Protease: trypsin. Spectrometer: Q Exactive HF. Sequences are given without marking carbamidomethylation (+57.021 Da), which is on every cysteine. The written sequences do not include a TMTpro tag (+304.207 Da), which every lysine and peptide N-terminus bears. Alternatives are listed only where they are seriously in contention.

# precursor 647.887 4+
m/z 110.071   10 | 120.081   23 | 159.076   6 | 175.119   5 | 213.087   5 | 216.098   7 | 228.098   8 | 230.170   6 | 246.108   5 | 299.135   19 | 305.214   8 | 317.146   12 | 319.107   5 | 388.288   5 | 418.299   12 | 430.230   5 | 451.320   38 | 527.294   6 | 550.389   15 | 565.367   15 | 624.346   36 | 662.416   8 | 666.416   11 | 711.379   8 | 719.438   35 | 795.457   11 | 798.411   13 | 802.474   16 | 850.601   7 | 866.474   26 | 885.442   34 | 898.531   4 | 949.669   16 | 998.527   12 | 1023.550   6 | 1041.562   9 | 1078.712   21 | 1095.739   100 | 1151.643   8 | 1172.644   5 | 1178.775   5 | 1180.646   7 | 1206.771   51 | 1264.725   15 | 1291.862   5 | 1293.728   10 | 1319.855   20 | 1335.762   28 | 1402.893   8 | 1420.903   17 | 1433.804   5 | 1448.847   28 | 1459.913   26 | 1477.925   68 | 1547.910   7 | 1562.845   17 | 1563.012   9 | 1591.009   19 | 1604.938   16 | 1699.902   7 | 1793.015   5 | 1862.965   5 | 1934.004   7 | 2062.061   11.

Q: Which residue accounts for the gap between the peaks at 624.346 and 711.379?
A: Here the gap is 87.033, a match for serine (S) with its residue mass of 87.032.

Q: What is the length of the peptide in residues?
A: 19 residues.

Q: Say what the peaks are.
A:
mz,ion
175.119,y1
527.294,y5
624.346,y6
711.379,y7
798.411,y8
885.442,y9
998.527,y10
850.601,b2
949.669,b3
1078.712,b4
1206.771,b5
1319.855,b6
1420.903,b7
1477.925,b8
1591.009,b9
1402.893,b7-H2O
1459.913,b8-H2O
1178.775,a5
1291.862,a6
1563.012,a9
305.214,tag ion

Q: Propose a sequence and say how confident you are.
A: KLVEQLTGLISSSPGPPTR
Probability correct: 98%
Lower-ranked matches: none